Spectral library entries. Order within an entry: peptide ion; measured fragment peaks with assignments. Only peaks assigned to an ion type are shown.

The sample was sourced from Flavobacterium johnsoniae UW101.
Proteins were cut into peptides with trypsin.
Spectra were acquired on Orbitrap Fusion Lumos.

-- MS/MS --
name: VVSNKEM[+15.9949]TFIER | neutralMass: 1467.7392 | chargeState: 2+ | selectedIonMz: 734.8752
m/e	rel. int.	Annotation
171.149	864	a2
175.119	338	y1
199.144	477	b2
304.162	156	y2
417.245	147	y3
459.219	83	internal-SNKE
503.270	112	y8-CH4SO 2+
535.270	240	y8 2+
560.297	113	y9-CH4SO 2+
564.313	140	y4
592.294	149	y9 2+
603.809	368	y10-CH4SO 2+
627.299	206	y10-NH3 2+
635.809	679	y10 2+
653.346	125	y11-CH4SO 2+
657.355	125	b6
665.361	323	y5
685.343	235	y11 2+
702.877	770	p-CH4SO 2+
726.365	198	p-NH3 2+
748.397	569	y6-CH4SO
812.397	423	y6
877.440	1000	y7-CH4SO
941.438	708	y7
1005.534	222	y8-CH4SO
1069.535	249	y8
1119.575	96	y9-CH4SO
1183.567	83	y9
1206.610	692	y10-CH4SO
1253.582	76	y10-NH3
1270.606	563	y10
Conf.: 0.99

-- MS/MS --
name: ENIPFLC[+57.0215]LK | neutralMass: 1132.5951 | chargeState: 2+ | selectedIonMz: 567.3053
m/e	rel. int.	Annotation
129.102	37	y1-H2O
147.113	28	y1
216.098	44	a2
226.082	338	b2-H2O
227.066	45	b2-NH3
244.093	652	b2
245.128	91	internal-PF
358.213	99	internal-IPF
389.220	251	y6 2+
420.227	148	y3
518.244	123	internal-PFLC[+57.0215]
533.313	138	y4
631.328	71	internal-PFLC[+57.0215]L
680.381	184	y5
777.433	1000	y6
890.520	82	y7
Conf.: 0.99